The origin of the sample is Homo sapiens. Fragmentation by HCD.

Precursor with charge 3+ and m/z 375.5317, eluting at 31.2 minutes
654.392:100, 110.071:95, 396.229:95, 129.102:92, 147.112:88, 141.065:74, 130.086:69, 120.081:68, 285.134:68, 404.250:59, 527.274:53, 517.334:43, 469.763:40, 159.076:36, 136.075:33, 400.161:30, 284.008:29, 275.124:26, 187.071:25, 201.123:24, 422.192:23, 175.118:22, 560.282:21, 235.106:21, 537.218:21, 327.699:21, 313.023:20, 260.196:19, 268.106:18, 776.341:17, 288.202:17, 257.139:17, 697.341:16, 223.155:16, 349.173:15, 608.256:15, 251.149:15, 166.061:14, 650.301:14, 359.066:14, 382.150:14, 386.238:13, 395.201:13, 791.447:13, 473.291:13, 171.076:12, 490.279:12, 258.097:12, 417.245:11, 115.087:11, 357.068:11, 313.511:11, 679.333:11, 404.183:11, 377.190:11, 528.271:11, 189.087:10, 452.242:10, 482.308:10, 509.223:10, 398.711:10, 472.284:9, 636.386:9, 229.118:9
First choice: ADFHHIGSIK
Confidence: 99%
Modified residues: none
Chemical formula: C51H77N15O14
Calculated mass: 1123.5774 Da
Bonds covered: 8 of 9
Taxon: Homo sapiens
Measured neutral mass: 1123.573 Da
Marked peaks:
147.112,y1 +K
260.196,y2 +I
404.250,y4 +GS
517.334,y5 +I
654.392,y6 +H
327.699,y6^2+
791.447,y7 +H
396.229,y7^2+
469.763,y8^2+ +F
313.511,y8^3+
527.274,y9^2+ +D
187.071,b2 +AD
608.256,b5 +FHH
129.102,y1-18
130.086,y1-17
386.238,y4-18
636.386,y6-18
159.076,a2
201.123,SI internal
223.155,HI-28 internal
251.149,HI internal
257.139,FH-28 internal
275.124,HH internal
285.134,FH internal
395.201,HIGS internal
400.161,DFH internal
422.192,FHH internal
537.218,DFHH internal
110.071,immonium H
120.081,immonium F